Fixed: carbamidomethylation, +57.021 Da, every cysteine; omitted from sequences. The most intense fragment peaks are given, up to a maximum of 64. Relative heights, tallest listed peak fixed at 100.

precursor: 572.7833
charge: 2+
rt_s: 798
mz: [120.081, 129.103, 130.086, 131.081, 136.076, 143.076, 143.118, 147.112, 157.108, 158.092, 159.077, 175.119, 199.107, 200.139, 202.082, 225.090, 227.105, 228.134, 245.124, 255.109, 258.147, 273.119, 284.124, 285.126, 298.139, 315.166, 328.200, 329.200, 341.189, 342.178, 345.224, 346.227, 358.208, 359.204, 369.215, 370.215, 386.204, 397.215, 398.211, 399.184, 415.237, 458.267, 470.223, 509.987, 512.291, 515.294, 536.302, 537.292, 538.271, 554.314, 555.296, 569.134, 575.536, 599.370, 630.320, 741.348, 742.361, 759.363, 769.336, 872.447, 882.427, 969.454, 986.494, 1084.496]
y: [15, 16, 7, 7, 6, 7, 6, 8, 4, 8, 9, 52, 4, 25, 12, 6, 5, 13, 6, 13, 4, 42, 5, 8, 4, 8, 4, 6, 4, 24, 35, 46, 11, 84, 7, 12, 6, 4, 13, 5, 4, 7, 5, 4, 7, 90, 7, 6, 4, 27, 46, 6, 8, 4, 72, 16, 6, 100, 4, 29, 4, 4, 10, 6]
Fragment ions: y1 +R = 175.119 | y3 +PS = 359.204 | y5 +GV = 515.294 | y6 +D = 630.320 | y7 +E = 759.363 | y8 +L = 872.447 | y9 +N = 986.494 | b2 +AS = 159.077 | b3 +N = 273.119 | b4 +L = 386.204 | y1-H2O = 157.108 | y1-NH3 = 158.092 | y3-H2O = 341.189 | y3-NH3 = 342.178 | y7-H2O = 741.348 | b3-H2O = 255.109 | b8-NH3 = 769.336 | a2 = 131.081 | a3 = 245.124 | a4 = 358.208 | int(NL-CO) = 200.139 | int(SN) = 202.082 | int(NL) = 228.134 | int(SNL) = 315.166
Suggested sequence: ASNLEDGVPSR (99%)
Calculated mass: 1143.5520 Da | Bonds covered: 7 of 10 | Observed mass: 1143.552 Da | Cleavage: one end was not made by the enzyme | Stretches of unproven order: A1-S2, G7-V8, P9-S10

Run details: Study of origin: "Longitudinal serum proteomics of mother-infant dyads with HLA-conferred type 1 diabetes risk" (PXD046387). Organism of origin: Homo sapiens. The sample: material: cord blood serum; clinical group: HLA-conferred type 1 diabetes risk; time: birth. Digestion of the proteins employed trypsin. Peptides were fragmented with HCD and the spectra were recorded on Q Exactive HF.